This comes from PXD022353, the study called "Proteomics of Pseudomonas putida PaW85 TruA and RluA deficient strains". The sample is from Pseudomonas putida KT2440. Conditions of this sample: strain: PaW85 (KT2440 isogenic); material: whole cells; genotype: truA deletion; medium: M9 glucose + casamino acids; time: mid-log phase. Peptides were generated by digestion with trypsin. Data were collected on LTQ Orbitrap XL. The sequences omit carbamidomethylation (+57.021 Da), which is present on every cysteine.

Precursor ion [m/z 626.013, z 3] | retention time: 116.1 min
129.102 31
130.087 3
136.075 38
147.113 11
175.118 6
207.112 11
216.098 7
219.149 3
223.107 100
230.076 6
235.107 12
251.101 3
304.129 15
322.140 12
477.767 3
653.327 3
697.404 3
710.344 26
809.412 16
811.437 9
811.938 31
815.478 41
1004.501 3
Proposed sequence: KRADIPSVSLVGYTNAGK
Confidence in the match: probable
Also possible: nothing close
Modified residues: none
Elemental formula: C82H138N24O26
Calculated mass: 1875.0214 Da
Bond coverage: 5 of 17
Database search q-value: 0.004
Protein: GTPase HflX (hflX, Q88DD4)
Taxon: Pseudomonas putida
Residues the ladder does not order: K1-S9, Y13-G17
Peak labels: 129.102 is y1-H2O+; 130.087 is y1-NH3+; 136.075 is immonium Y; 147.113 is y1+; 304.129 is int. GYT-H2O; 322.140 is int. GYT; 477.767 is b9++; 653.327 is y6+; 710.344 is y7+; 809.412 is y8+